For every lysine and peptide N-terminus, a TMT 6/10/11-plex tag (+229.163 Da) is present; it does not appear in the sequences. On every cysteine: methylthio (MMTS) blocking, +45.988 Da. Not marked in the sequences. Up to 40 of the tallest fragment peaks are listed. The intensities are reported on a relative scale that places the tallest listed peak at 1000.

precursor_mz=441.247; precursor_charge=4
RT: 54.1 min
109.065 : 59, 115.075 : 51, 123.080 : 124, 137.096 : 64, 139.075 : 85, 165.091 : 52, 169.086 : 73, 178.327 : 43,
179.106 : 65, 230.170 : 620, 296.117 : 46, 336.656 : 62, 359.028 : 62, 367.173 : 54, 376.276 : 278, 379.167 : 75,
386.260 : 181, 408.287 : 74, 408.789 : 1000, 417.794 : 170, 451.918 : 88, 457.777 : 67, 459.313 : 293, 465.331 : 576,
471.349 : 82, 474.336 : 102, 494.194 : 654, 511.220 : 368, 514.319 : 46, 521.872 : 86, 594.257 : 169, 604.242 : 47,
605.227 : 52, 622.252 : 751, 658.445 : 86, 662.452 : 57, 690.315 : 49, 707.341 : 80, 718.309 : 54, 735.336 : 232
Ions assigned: 376.276 (y1) | 457.777 (y3^2) | 514.319 (y4^2) | 379.167 (b1) | 494.194 (b2) | 622.252 (b3) | 735.336 (b4) | 459.313 (y2-H3PO4) | 408.789 (y3-H3PO4^2) | 465.331 (y4-H3PO4^2) | 521.872 (y5-H3PO4^2) | 604.242 (b3-H2O) | 605.227 (b3-NH3) | 718.309 (b4-NH3) | 594.257 (a3) | 707.341 (a4) | 471.349 (internal IK) | 230.170 (whole tag)
Top candidate: CDQLIKT(+79.97)K
Chance of being right: 99%
PTMs: phosphorylation on T7; Formula: C65[13C]12H136N14[15N]3O22PS2; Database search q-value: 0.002; Residues the ladder does not order: K6-T7

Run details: Material from Mus musculus was analysed. Proteolysis: trypsin. Instrument for these spectra: Orbitrap Fusion Lumos.